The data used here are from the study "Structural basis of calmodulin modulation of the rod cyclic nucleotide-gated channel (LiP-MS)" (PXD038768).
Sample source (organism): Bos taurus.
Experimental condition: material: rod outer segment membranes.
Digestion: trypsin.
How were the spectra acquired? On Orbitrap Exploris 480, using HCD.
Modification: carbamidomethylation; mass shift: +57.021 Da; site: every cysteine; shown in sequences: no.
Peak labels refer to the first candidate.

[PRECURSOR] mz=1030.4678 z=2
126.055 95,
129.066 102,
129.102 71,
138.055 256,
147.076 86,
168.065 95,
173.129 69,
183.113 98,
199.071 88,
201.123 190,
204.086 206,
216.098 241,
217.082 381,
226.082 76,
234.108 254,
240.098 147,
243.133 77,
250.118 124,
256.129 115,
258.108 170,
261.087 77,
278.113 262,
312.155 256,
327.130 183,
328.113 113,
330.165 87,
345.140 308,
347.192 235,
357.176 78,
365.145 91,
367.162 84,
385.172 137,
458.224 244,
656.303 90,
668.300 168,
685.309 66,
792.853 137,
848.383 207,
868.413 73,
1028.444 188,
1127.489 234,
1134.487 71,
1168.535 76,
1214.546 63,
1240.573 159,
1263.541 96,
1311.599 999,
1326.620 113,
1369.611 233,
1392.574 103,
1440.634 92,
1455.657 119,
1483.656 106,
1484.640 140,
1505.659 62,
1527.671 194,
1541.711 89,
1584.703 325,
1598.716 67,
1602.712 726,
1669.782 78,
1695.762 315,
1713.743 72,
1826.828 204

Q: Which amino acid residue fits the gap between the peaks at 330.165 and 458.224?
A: Gap 128.059: glutamine (Q), residue mass 128.059.

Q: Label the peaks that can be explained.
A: a2 (173.129) | b2-H2O (183.113) | b2 (201.123) | y2-H2O (216.098) | y2-NH3 (217.082) | y2 (234.108) | b3-H2O (312.155) | b3 (330.165) | y3-H2O (345.140) | internal LEN (357.176) | b4 (458.224) | b13++ (792.853) | y9 (1134.487) | y10 (1263.541) | b11 (1326.620) | y11 (1392.574) | b12 (1455.657) | y12 (1505.659) | b13 (1584.703) | y13 (1602.712) | y14-NH3 (1713.743) | b15 (1826.828)

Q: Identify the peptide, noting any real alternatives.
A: ISEQPLEEREDEELENT
Certainty: very high
Alternative assignments: none found

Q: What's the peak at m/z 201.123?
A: The signal at m/z 201.123 is annotated b2: the first 2 residues (IS), charge 1+.

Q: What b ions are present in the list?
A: b2, b3, b4, b11, b12, b13 and b15.

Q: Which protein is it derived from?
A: Ermin (ERMN, Q3ZBR9), residues 133 to 149.

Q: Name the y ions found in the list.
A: y2, y9, y10, y11, y12 and y13.